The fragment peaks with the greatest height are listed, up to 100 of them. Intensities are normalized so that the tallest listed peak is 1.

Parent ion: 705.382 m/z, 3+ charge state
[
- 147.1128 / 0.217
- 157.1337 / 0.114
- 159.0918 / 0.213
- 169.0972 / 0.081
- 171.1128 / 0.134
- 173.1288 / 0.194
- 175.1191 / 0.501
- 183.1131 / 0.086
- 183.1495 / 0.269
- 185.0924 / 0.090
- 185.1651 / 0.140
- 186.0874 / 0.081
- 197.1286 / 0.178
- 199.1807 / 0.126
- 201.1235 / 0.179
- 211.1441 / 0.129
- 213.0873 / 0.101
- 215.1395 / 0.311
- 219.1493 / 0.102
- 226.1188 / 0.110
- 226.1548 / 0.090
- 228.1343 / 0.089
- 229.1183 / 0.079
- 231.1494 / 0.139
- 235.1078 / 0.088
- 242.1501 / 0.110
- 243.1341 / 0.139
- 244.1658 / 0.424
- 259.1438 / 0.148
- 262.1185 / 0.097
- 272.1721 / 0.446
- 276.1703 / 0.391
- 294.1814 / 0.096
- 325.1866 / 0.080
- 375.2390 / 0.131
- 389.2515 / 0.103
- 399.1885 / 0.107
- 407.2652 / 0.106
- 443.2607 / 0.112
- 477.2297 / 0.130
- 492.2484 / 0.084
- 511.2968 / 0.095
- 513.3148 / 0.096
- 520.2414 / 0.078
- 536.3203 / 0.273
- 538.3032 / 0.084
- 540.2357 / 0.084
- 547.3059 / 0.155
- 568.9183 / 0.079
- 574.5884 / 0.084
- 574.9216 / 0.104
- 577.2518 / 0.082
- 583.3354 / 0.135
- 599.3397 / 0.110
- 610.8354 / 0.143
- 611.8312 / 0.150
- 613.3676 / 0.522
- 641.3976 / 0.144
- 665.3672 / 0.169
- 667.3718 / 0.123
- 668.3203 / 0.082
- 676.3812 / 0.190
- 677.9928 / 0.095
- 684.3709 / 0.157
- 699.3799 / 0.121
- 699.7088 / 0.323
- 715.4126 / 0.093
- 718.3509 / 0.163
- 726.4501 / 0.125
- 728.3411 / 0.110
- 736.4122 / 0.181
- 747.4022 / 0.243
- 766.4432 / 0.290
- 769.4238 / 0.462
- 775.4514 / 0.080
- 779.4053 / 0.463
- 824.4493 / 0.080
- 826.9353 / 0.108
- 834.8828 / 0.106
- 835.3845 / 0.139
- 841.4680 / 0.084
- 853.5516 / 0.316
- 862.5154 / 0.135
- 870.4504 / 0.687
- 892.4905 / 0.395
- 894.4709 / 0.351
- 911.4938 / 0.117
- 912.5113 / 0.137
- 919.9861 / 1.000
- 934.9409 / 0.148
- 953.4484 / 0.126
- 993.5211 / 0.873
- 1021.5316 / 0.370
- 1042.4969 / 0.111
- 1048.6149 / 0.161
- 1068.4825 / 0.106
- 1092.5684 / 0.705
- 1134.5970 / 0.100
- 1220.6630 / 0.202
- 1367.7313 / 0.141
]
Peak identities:
175.1191 y1 +R
389.2515 y3 +LT
536.3203 y4 +F
665.3672 y5 +E
779.4053 y6 +N
892.4905 y7 +L
1021.5316 y8 +E
1092.5684 y9 +A
1220.6630 y10 +K
610.8354 y10^2+
1367.7313 y11 +F
684.3709 y11^2+
769.4238 y13^2+ +GI
826.9353 y14^2+ +D
870.4504 y15^2+ +S
993.5211 y17^2+ +FV
276.1703 b2 +KF
375.2390 b3 +V
747.4022 b7
894.4709 b8 +F
547.3059 b10^2+ +KA
611.8312 b11^2+ +E
919.9861 b16^2+
259.1438 b2-17
538.3032 b10-18^2+
699.3799 p-18^3+
699.7088 p-17^3+
171.1128 internal GI
197.1286 internal LT-18
215.1395 internal LT
228.1343 internal LN
243.1341 internal EL
Potential peptides:
1) KFVSDGIFKAELNEFLTR [0.99]
Mods: none; Elemental formula: C98H152N24O28; Calculated monoisotopic mass: 2113.1208 Da; Intensity explained: 51%; Bonds covered: 16 of 17; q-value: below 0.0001; Measured neutral mass: 2113.124 Da; Order not shown by the fragments: G6-I7

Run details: Derived from Drosophila melanogaster. Recorded for this sample: strain: S2R+; material: cells; genotype: control knockdown (lacZ dsRNA). The protein sample was treated with trypsin for digestion. Spectra were recorded on Q Exactive Plus using HCD fragmentation.